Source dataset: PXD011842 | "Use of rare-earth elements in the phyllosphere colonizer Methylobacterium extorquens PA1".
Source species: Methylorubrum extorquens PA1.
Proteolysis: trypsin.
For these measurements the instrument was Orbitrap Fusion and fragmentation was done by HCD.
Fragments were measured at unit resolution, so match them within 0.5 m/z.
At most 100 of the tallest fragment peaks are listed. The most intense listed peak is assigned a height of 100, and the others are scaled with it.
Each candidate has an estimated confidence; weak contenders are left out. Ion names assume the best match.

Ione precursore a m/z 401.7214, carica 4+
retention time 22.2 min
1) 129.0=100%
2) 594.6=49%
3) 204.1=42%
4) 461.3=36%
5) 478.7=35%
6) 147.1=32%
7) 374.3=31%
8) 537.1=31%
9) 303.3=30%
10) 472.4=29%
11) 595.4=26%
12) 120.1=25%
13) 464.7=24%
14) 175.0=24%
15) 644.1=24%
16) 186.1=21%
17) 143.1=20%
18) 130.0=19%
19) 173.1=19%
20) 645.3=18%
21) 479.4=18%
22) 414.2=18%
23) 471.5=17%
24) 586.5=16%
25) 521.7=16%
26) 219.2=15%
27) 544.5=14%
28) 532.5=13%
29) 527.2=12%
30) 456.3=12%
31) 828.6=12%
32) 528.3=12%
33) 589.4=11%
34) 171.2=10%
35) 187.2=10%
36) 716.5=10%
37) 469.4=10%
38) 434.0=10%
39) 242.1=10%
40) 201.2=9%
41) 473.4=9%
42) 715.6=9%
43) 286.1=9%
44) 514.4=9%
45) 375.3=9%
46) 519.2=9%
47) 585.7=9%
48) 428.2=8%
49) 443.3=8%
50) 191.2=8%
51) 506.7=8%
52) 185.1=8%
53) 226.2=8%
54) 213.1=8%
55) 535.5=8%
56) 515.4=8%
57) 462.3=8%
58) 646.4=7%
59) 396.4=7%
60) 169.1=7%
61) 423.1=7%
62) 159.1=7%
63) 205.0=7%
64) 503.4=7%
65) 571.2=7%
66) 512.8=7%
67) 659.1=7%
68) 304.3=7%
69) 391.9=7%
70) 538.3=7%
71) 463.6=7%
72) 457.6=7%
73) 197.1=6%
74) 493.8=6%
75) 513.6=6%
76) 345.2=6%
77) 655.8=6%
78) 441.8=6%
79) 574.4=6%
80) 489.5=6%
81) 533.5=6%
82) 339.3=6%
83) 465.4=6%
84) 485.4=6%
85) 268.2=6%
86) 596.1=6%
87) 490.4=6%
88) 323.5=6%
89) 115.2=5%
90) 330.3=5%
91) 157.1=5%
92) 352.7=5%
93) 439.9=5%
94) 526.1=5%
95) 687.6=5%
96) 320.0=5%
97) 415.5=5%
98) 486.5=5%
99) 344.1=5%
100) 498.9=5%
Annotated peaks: 147.1 = y1 +K; 204.1 = y2 +G; 303.3 = y3 +V; 374.3 = y4 +A; 503.4 = y5 +E; 716.5 = y8 +AAA; 544.5 = y12(2+); 594.6 = y13(2+) +T; 715.6 = y15(2+) +LK; 175.0 = b2 +SS; 129.0 = y1-H2O; 186.1 = y2-H2O; 645.3 = y7 or b7; 375.3 = y4 M+1
Peptide call: SSLKTGADKAAAEAVGK
Conf.: firm, 99%
Modified residues: none
Molecular formula: C67H118N20O25
Backbone bonds with an ion: 9 of 16
Source protein: Large ribosomal subunit protein uL18 (rplR, A9W4S4)
Organism: Methylorubrum extorquens